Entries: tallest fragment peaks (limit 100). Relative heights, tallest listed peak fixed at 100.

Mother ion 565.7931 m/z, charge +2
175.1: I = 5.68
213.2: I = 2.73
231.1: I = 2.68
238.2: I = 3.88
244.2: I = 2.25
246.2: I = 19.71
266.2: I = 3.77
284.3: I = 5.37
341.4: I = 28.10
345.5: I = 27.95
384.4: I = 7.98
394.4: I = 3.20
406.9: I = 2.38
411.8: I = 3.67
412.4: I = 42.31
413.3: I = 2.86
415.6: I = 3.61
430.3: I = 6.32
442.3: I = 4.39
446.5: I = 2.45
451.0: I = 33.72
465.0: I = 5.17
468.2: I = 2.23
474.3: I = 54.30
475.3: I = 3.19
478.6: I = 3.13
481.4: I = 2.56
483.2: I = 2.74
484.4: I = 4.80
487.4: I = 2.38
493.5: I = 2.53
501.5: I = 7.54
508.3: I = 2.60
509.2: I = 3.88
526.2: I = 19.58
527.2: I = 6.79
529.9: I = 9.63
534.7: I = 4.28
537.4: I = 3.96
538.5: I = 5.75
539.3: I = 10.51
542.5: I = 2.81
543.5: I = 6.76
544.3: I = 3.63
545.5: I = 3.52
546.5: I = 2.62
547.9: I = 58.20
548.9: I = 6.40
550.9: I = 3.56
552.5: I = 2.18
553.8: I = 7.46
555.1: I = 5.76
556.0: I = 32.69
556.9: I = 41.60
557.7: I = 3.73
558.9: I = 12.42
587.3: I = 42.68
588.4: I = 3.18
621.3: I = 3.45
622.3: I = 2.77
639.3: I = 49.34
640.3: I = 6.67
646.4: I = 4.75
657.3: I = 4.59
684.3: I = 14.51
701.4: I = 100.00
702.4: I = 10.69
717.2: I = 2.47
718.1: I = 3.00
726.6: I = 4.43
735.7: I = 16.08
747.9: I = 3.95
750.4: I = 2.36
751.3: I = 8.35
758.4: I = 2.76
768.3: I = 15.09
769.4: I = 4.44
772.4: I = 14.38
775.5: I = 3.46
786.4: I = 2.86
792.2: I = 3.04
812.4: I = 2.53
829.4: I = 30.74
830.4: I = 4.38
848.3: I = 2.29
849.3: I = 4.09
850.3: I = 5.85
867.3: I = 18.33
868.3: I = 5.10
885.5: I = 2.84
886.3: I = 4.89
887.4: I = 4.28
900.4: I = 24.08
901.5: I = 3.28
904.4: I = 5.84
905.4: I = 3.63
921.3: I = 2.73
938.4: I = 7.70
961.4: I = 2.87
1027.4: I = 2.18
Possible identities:
1) QDDALIQTAR (prob. 0.99)
Mods: none | Elemental formula: C46H79N15O18 | Calculated monoisotopic mass: 1129.5728 Da | Precursor error: -1.0 ppm | Backbone bonds with an ion: 4 of 9 | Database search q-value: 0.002 | Protein: Circadian clock-controlled protein (BEMITA_LOCUS5118, A0A9P0A9L7) | Location: 209-218 | Species: Bemisia tabaci | Measured neutral mass: 1129.572 Da | Stretches of unproven order: Q1-D3, L5-T8
Fragment assignments:
175.1  y1
246.2  y2
701.4  y6
772.4  y7
885.5  b8
684.3  y6-NH3
526.2  b5-NH3
639.3  b6-NH3
867.3  b8-H2O
938.4  b9-H2O
556.9  p-H2O 2+
527.2  b5-NH3 iso1
640.3  b6-NH3 iso1
702.4  y6 iso1

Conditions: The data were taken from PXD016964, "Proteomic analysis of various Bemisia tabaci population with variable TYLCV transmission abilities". Biological source: Bemisia tabaci. Sample conditions: material: whole adult insects; medium: cotton seedlings. Peptides were produced with trypsin as the protease. The instrument used was LTQ Orbitrap Velos. Fragment tolerance: 0.5 m/z.